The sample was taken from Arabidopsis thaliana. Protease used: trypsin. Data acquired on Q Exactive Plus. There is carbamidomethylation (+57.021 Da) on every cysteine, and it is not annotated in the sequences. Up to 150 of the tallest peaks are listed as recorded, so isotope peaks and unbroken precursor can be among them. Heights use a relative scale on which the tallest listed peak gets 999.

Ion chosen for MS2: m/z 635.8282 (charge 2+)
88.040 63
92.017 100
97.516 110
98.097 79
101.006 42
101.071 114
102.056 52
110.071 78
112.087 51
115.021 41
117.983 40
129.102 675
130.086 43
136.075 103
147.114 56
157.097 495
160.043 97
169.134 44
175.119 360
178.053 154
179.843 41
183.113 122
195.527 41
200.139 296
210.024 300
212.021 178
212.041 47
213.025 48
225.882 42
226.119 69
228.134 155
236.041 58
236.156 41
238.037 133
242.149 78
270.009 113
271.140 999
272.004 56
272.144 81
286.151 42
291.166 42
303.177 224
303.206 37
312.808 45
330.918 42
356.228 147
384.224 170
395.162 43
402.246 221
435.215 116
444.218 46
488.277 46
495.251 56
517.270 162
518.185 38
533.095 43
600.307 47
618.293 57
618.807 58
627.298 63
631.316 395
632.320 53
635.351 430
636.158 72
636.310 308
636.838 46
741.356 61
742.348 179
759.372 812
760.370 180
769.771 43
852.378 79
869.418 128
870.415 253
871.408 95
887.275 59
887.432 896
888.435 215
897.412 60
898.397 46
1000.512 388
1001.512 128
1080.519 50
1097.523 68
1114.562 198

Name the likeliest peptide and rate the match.
GVNLQQNDVQR
Assignment confidence: confident
Other candidates: none close

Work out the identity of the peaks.
- 175.119: y1
- 303.177: y2
- 402.246: y3
- 517.270: y4
- 631.316: y5
- 759.372: y6
- 887.432: y7
- 444.218: y7(2+)
- 1000.512: y8
- 1114.562: y9
- 157.097: b2
- 271.140: b3
- 384.224: b4
- 869.418: b8
- 286.151: y2-NH3
- 741.356: y6-H2O
- 742.348: y6-NH3
- 435.215: y7-H2O(2+)
- 1097.523: y9-NH3
- 495.251: b5-NH3
- 852.378: b8-NH3
- 129.102: a2
- 356.228: a4
- 200.139: int NL-CO
- 228.134: int NL
- 242.149: int LQ
- 88.040: D immonium
- 101.071: Q immonium
- 112.087: R-NH3 immonium
- 272.144: b3 M+1
- 632.320: y5 M+1
- 760.370: y6 M+1
- 888.435: y7 M+1
- 1001.512: y8 M+1

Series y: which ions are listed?
y1, y2, y3, y4, y5, y6, y7, y8 and y9.